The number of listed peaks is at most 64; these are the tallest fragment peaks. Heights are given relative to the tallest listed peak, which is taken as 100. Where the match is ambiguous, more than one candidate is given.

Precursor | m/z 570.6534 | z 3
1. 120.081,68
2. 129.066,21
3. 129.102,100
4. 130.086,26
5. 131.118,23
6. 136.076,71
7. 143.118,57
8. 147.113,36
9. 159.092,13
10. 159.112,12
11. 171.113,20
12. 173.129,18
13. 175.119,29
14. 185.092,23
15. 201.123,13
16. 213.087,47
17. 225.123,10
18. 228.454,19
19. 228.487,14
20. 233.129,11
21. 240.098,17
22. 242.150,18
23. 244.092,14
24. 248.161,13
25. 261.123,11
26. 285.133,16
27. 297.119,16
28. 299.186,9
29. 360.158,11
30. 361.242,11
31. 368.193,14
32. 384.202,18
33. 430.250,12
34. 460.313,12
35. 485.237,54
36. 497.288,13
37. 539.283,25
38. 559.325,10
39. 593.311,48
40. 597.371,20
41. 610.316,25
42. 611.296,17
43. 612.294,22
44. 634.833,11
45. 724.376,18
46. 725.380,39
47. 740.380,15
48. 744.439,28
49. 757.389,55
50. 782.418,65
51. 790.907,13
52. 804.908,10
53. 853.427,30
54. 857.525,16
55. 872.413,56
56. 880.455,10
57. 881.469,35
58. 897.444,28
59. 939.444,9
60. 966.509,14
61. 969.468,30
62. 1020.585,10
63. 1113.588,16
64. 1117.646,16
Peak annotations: Imm-F (120.081), y1-H2O (129.102), y1-NH3 (130.086), Imm-Y (136.076), y1 (147.113), y2 (248.161), y5++ (299.186), y3 (361.242), FHV internal (384.202), b4 (430.250), y4 (460.313), IFHV internal (497.288), y9++ (559.325), b5 (593.311), y5 (597.371), y6 (744.439), b13++ (782.418), b7 (853.427), y7 (857.525), b8 (966.509), y8 (1020.585), b9 (1113.588), y9 (1117.646)
Top candidate: KGLMYPYIFHVLTK (99%)
Modifications: none
Elemental formula: C84H128N18O18S
Calculated mass: 1708.9375 Da
Mass error: +0.5 ppm
Matched intensity: 42%
Bonds covered: 10 of 13
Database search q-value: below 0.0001
From protein: Constitutive coactivator of PPAR-gamma-like protein 1 (FAM120A, Q9NZB2)
Location: 565-578
Order not shown by the fragments: K1-M4

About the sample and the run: The sample was sourced from Homo sapiens. Experimental condition: strain: HEK-293T; material: nuclear extract; extract: mNeonGreen-Trap immunoprecipitation. Digest: trypsin. MS/MS on Orbitrap Exploris 480, fragmentation by HCD.